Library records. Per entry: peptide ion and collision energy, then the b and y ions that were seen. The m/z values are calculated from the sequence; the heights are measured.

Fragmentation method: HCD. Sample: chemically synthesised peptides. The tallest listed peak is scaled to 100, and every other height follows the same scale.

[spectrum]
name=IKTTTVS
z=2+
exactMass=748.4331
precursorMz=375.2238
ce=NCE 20
mass	Height	label
106.050	100	y1
205.118	29	y2
242.186	16	b2
273.168	9	b5(2+)
322.703	13	b6(2+)
444.282	6	b4
508.261	20	y5
545.329	82	b5
636.356	56	y6
644.398	96	b6

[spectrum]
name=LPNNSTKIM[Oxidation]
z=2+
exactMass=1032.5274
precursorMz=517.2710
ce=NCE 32
mass	Height	label
166.053	40	y1
211.144	6	b2
279.137	12	y2
407.232	9	y3
439.230	2	b4
460.729	100	y8(2+)
508.280	15	y4
595.312	16	y5
709.355	22	y6
755.405	10	b7
823.398	34	y7
920.451	7	y8

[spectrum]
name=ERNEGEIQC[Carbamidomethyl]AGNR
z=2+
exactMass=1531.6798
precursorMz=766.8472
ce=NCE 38
mass	Height	label
175.119	78	y1
286.151	18	b2
346.183	12	y3
400.194	12	b3
417.220	16	y4
529.237	18	b4
577.251	28	y5
702.326	100	y12(2+)
705.310	48	y6
715.301	66	b6
818.394	55	y7
828.385	37	b7
947.436	13	y8
956.443	18	b8
1004.458	82	y9
1116.474	13	b9
1133.500	44	y10
1247.543	48	y11

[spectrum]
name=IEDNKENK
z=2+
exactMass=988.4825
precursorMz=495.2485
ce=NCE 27
mass	Height	label
147.113	100	y1
243.134	30	b2
261.156	40	y2
438.707	45	y7(2+)
632.336	20	y5
729.341	30	b6
747.363	94	y6
876.406	51	y7

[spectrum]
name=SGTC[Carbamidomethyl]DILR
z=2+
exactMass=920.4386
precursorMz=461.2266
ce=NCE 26
mass	Height	label
145.061	14	b2
175.119	21	y1
246.108	14	b3
288.203	21	y2
338.676	23	y5(2+)
389.200	34	y6(2+)
401.287	25	y3
406.139	1	b4
417.711	5	y7(2+)
516.314	70	y4
521.166	2	b5
634.250	2	b6
676.345	100	y5
777.392	29	y6
834.414	12	y7

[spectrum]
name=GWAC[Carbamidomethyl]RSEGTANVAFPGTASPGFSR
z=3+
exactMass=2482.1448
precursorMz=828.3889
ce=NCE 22
mass	Height	label
175.119	2	y1
262.151	2	y2
488.746	67	y10(2+)
538.733	3	b10(2+)
562.280	26	y11(2+)
563.294	13	y5
595.754	11	b11(2+)
631.277	12	b5
645.288	41	b12(2+)
650.326	10	y6
680.807	38	b13(2+)
721.363	9	y7
754.341	33	b14(2+)
822.410	23	y8
847.352	3	b7
879.432	10	y9
976.485	100	y10
1076.458	3	b10
1123.553	17	y11
1190.501	3	b11
1194.590	15	y12
1289.569	4	b12
1360.606	12	b13
1507.675	17	b14

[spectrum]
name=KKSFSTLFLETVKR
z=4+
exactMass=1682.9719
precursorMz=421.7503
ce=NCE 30
mass	Height	label
129.102	7	b2(2+)
175.119	9	y1
246.152	1	b4(2+)
252.169	7	y4(2+)
257.197	1	b2
289.668	1	b5(2+)
298.180	5	y7(3+)
303.214	8	y2
316.690	8	y5(2+)
335.875	4	y8(3+)
340.192	2	b6(2+)
344.229	2	b3
373.232	40	y6(2+)
396.734	3	b7(2+)
402.282	9	y3
446.766	100	y7(2+)
461.262	1	b12(3+)
470.269	2	b8(2+)
491.298	3	b4
503.308	49	y8(2+)
519.300	2	y13(3+)
553.832	9	y9(2+)
578.330	3	b5
591.332	1	b10(2+)
597.348	4	y10(2+)
632.373	48	y5
679.377	7	b6
745.457	24	y6
755.437	1	b13(2+)
792.461	2	b7
892.525	9	y7
939.530	1	b8

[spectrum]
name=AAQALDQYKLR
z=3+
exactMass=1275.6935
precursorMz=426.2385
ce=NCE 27
mass	Height	label
136.074	2	immonium Y
143.081	36	b2
175.119	10	y1
208.653	1	y3(2+)
271.140	14	b3
288.203	12	y2
290.184	2	y4(2+)
342.177	2	b4
354.214	12	y5(2+)
411.727	41	y6(2+)
416.298	12	y3
468.269	46	y7(2+)
503.788	100	y8(2+)
567.817	25	y9(2+)
579.361	19	y4
603.336	15	y10(2+)
707.420	19	y5
822.447	34	y6
935.531	15	y7
1006.568	7	y8

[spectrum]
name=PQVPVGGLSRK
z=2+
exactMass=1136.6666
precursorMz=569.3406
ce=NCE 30
mass	Height	label
147.113	2	y1
226.119	75	b2
303.214	1	y2
325.187	42	b3
390.246	1	y3
407.251	6	y8(2+)
422.240	1	b4
456.785	6	y9(2+)
496.288	1	b10(2+)
520.814	1	y10(2+)
521.308	1	b5
560.352	2	y5
617.373	5	y6
716.441	3	y7
813.494	100	y8
912.562	21	y9
1040.621	2	y10

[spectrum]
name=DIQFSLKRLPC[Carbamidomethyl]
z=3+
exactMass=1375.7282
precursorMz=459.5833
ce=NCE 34
mass	Height	label
179.048	79	y1
229.118	30	b2
276.101	68	y2
337.194	6	y5(2+)
389.185	7	y3
393.736	18	y6(2+)
437.252	51	y7(2+)
510.787	92	y8(2+)
545.286	28	y4
574.816	100	y9(2+)
631.358	6	y10(2+)
673.381	35	y5
786.465	13	y6
873.497	52	y7
1020.566	5	y8